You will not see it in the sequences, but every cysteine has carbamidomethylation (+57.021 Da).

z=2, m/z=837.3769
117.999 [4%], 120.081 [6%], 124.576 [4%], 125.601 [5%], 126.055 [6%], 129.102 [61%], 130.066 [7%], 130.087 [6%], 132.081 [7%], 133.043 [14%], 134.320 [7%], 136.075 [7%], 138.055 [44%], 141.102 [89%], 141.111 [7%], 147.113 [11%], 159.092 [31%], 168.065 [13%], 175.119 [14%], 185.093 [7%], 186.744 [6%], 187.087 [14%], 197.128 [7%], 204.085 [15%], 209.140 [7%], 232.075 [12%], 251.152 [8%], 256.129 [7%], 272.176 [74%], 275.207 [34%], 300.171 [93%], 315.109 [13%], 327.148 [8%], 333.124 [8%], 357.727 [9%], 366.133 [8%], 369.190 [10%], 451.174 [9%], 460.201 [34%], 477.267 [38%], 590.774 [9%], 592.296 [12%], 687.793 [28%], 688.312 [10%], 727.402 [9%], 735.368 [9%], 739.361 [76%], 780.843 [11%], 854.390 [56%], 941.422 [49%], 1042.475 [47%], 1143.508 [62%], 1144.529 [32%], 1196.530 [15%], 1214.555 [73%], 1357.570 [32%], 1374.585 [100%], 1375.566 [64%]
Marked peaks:
y1 147.11
y2 275.21
y4 477.27
y5 592.30
y6 739.36
y7 854.39
y8 941.42
y9 1042.48
y10 1143.51
y11 1214.56
y12 1374.59
y12++ 687.79
y13++ 780.84
b2 300.17
b3 460.20
y1-H2O 129.10
y1-NH3 130.09
y11-H2O 1196.53
y12-NH3 1357.57
a2 272.18
internal-CA 232.08
internal-CAT 333.12
imm F 120.08
imm C(cam) 133.04
imm W 159.09
Interpretation: LWCATTSN(+0.98)FDSDKK
Confidence: very strong
Elemental formula: C72H108N18O26S
Calculated monoisotopic mass: 1672.7403 Da
Error: -0.6 ppm
Matched intensity: 67%
Taxon: Homo sapiens
Neutral mass: 1672.739 Da
Order taken from the database: S11-D12

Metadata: The sample derives from Homo sapiens. Experimental condition: material: extracellular vesicles from monocyte-derived macrophages. Cleaved with trypsin. Fragmentation by HCD.